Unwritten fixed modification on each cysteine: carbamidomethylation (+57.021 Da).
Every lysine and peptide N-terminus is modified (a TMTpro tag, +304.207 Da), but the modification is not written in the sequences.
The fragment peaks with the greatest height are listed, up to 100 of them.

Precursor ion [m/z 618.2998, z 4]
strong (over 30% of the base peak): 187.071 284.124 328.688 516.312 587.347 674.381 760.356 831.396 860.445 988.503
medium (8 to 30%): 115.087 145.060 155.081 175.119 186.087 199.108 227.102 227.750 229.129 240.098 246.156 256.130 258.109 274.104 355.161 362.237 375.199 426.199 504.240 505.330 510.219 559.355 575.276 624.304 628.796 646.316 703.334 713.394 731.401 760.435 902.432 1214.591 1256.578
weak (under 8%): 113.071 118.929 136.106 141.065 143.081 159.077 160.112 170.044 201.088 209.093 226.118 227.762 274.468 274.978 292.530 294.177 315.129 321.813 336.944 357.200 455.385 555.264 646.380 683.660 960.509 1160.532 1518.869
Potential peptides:
1. GPGASGEQPEPGEAAAGGAAEEAR - 99%
PTMs: only the fixed ones
Chemical formula: C95[13C]7H161N29[15N]2O40
Explained intensity: 82%
Protein: Golgi resident protein GCP60 (ACBD3, Q9H3P7)
Residues: 50-73
Taxon: Homo sapiens
Measured neutral mass: 2469.170 Da
Interpreted peaks:
115.087 int. AA-CO
141.065 int. AS-H2O
143.081 int. AA
145.060 int. SG
155.081 int. PG
159.077 int. AS
175.119 y1
186.087 int. AGG
187.071 int. GE
199.108 int. PE-CO
201.088 int. EA
209.093 int. PE-H2O
226.118 int. QP
227.102 int. PE
229.129 y2-NH3
240.098 int. EQ-H2O
246.156 y2
258.109 int. EQ
274.104 int. SGE
284.124 int. EPG
315.129 int. GEQ
355.161 int. EQP
362.237 b1
375.199 y3
426.199 int. PGEAA
504.240 y4
510.219 int. PEPGE
516.312 b3
559.355 a4
575.276 y5
587.347 b4
628.796 y14²⁺
646.316 y6
646.380 a5
674.381 b5
703.334 y7
713.394 b6-H2O
731.401 b6
760.356 y8
831.396 y9
860.445 b7
902.432 y10
960.509 a8
988.503 b8
1214.591 b10
1256.578 y14

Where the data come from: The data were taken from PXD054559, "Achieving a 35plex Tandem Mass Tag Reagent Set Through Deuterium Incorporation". Biological source: Homo sapiens. Sample conditions: material: cells. Enzyme: trypsin. Fragmentation method: HCD.